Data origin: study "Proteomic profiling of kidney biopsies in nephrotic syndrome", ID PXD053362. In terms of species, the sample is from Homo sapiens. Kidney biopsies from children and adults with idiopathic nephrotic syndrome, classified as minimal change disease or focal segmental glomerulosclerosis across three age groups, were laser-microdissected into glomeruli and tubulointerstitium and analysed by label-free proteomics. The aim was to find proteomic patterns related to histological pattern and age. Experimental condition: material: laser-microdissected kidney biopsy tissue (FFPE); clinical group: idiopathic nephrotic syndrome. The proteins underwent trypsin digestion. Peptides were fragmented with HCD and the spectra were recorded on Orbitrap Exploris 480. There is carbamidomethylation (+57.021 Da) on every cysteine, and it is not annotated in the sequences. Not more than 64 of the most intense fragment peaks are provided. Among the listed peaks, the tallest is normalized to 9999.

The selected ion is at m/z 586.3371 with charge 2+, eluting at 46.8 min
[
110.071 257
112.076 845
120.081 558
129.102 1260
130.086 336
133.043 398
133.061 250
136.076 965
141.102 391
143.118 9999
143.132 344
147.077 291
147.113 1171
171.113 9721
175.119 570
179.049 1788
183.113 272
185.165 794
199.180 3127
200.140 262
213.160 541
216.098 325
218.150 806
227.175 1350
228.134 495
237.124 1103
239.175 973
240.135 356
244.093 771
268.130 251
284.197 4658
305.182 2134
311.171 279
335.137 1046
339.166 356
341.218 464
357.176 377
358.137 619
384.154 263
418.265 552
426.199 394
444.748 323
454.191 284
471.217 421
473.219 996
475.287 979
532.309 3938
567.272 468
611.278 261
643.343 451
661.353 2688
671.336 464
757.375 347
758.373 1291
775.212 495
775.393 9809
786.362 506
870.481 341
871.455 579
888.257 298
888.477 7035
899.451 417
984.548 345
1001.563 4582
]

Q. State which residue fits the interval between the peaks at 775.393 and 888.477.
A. The step is 113.084; leucine or isoleucine (L/I) has residue mass 113.084 and matches it.

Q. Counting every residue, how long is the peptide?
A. 12 amino acid residues.

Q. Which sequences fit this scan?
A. AVLLNEGGLSAK, 99%

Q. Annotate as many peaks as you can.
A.
129.102  y1-H2O
130.086  y1-NH3
143.118  a2
147.113  y1
171.113  b2
185.165  int VL-CO
199.180  int LL-CO
200.140  y2-H2O
213.160  int VL
216.098  int NE-CO
218.150  y2
227.175  int LL
228.134  int LN
244.093  int NE
284.197  b3
305.182  y3
339.166  int LNE-H2O
341.218  int LLN
357.176  int LNE
358.137  int NEGG
418.265  y4
475.287  y5
532.309  y6
643.343  y7-H2O
661.353  y7
758.373  y8-NH3
775.393  y8
871.455  y9-NH3
888.477  y9
1001.563  y10

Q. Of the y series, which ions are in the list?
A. y1, y2, y3, y4, y5, y6, y7, y8, y9 and y10.

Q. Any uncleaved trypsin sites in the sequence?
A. No missed cleavages.

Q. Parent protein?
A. Arachidonate 12-lipoxygenase, 12R-type (ALOX12B, O75342), residues 443 to 454.